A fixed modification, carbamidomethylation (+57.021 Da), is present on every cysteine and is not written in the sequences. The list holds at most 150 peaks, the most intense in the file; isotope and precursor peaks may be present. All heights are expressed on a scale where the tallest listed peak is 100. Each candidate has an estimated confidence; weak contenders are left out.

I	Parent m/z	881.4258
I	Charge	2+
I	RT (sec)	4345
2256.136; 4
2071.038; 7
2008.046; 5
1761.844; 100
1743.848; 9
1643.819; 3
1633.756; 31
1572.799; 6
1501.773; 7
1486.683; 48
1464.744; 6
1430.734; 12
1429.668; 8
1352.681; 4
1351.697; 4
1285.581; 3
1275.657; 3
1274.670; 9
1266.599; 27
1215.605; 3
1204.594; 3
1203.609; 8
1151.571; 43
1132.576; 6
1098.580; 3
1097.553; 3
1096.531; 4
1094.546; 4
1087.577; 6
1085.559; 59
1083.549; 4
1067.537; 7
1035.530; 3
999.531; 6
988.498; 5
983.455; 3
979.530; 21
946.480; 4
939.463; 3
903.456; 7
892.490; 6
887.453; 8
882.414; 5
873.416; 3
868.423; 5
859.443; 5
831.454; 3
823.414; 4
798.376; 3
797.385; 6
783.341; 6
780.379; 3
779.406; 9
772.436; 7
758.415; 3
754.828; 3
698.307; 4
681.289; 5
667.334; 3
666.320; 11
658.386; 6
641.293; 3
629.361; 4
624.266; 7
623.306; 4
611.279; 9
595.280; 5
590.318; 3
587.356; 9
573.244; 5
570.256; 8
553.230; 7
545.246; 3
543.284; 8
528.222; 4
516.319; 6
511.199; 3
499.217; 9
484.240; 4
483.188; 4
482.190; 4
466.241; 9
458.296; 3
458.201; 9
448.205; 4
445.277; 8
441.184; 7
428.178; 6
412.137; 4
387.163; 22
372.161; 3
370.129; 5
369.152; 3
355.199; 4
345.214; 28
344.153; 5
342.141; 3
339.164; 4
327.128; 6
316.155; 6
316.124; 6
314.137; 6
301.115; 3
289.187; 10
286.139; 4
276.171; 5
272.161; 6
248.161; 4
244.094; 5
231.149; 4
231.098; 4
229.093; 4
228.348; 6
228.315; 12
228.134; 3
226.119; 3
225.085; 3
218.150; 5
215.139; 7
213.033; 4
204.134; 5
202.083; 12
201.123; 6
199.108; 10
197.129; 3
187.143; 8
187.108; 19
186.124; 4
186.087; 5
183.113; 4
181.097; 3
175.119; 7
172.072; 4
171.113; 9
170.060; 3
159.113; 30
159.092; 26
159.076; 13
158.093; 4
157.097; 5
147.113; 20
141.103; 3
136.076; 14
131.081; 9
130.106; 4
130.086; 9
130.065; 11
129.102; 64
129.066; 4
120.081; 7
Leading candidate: KFGYDGDSLLAEYQR (very high)
PTMs: none; Explained intensity: 30%; Neutral mass: 1760.837 Da
Peak identities:
1761.84 precursor
1486.68 y13
1151.57 y10
1633.76 y14
1266.60 y11
979.53 y8
136.08 imm(Y)
666.32 y5
611.28 b5
779.41 y6
466.24 y3
1429.67 y12
175.12 y1
120.08 imm(F)
783.34 b7
892.49 y7
595.28 y4
276.17 b2
483.19 internal FGYD
1094.55 y9
158.09 y1-NH3
1096.53 b10
983.46 b9

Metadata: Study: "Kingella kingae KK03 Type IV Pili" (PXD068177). In terms of species, the sample is from Kingella kingae PYKK081. Proteomic identification of proteins in purified type IV pili from wild-type Kingella kingae strain KK03, used to find the minor pilins that make up the pilus. A single pilus preparation was analysed; the rest of the study used genetics, adherence, motility and transformation assays. Recorded for this sample: strain: KK03; genotype: wild type; material: purified type IV pili; medium: chocolate agar. Cleavage enzyme: trypsin. Data acquired on Orbitrap Exploris 480.